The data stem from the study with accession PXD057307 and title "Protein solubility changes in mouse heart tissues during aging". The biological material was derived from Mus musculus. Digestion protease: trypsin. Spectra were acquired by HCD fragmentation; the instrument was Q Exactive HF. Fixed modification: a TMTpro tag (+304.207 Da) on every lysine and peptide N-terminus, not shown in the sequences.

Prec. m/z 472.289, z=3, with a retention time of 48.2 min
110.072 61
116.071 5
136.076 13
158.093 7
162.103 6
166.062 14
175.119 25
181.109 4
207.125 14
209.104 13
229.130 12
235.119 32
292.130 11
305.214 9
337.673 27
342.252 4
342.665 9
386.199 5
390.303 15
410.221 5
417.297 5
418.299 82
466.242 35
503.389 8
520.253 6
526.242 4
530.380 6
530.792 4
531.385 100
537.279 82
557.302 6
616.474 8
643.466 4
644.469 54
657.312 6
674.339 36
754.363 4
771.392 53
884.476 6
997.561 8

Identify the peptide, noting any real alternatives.
LLLPHAGYAR
Confidence: 0.99

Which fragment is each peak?
110.072 is immonium H; 136.076 is immonium Y; 158.093 is y1-17; 175.119 is y1; 181.109 is internal-HA-28; 207.125 is internal-PH-28; 209.104 is internal-HA; 229.130 is y2-17; 235.119 is internal-PH; 292.130 is internal-AGY; 305.214 is tag ion; 337.673 is y6(2+); 386.199 is y7(2+); 390.303 is a1; 418.299 is b1; 466.242 is y4; 503.389 is a2; 520.253 is y5-17; 526.242 is internal-PHAGY; 531.385 is b2; 537.279 is y5; 616.474 is a3; 644.469 is b3; 657.312 is y6-17; 674.339 is y6; 754.363 is y7-17; 771.392 is y7; 884.476 is y8; 997.561 is y9